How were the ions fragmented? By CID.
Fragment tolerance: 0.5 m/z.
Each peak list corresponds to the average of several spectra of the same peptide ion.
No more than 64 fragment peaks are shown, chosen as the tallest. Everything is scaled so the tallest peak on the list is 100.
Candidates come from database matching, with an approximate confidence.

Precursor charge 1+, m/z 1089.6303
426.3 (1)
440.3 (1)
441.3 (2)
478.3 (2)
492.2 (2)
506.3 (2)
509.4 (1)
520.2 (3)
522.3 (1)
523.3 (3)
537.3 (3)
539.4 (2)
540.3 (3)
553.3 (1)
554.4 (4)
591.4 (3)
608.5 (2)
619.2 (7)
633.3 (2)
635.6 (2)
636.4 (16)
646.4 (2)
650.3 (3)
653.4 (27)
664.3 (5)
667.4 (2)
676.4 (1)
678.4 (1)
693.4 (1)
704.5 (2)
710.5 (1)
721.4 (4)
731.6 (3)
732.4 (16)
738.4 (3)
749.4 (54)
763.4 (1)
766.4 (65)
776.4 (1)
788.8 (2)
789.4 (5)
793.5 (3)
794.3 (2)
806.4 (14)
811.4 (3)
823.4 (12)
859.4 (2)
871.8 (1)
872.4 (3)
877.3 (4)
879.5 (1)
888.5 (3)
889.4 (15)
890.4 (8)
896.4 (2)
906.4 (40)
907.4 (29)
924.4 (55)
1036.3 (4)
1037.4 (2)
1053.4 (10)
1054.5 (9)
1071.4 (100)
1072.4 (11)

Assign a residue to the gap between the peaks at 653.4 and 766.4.
Measured gap 113.0 versus residue mass 113.1: a match to leucine or isoleucine (L/I).

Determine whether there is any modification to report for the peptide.
No, nothing to report.

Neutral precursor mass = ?
Using (m/z − 1.00728) × 1, the mass is 1088.623 Da.

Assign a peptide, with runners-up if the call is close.
VINVNLIGTF 0.99

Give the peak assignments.
* 653.4 = b6
* 766.4 = b7
* 823.4 = b8
* 924.4 = b9
* 749.4 = b7-NH3
* 906.4 = b9-H2O
* 1071.4 = p-H2O
* 907.4 = b9-H2O 13C